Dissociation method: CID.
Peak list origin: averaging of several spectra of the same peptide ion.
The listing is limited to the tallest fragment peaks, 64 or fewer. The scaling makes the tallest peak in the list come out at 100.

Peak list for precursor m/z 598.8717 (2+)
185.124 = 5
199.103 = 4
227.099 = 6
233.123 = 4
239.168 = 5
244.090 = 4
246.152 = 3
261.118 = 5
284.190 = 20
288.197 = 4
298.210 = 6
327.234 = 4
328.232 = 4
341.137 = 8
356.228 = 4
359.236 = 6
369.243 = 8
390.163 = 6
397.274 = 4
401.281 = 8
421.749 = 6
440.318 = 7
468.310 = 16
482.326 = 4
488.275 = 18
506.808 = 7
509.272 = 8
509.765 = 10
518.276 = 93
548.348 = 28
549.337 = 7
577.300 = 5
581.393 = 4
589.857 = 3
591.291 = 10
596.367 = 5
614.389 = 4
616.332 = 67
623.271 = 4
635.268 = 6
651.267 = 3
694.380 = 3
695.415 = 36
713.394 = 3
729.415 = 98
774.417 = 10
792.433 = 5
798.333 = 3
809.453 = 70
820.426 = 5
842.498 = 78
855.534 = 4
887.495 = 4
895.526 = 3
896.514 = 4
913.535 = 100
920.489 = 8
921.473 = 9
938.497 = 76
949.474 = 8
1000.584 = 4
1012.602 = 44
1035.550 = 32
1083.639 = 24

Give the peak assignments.
y2+	246.152
y3+	359.236
y4+	488.275
y5+	616.332
y6+	729.415
y7+	842.498
y7++	421.749
y8+	913.535
y9+	1012.602
y9++	506.808
y10+	1083.639
b2+	185.124
b3+	284.190
b5+	468.310
b6+	581.393
y8-H2O+	895.526
y8-NH3+	896.514
a5+	440.318
precursor-H2O++	589.857
ALL internal	298.210
VALL internal	397.274

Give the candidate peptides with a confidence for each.
IAVALLQEIAR
Conf.: very strong

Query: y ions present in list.
y2, y3, y4, y5, y6, y7, y8, y9 and y10.

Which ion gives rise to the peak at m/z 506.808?
The ion observed at m/z 506.808 is y9++. It represents the last 9 residues (VALLQEIAR), charge 2+.

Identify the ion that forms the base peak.
The peak at m/z 913.535 comes from y8+, that is, the last 8 residues (ALLQEIAR), charge 1+.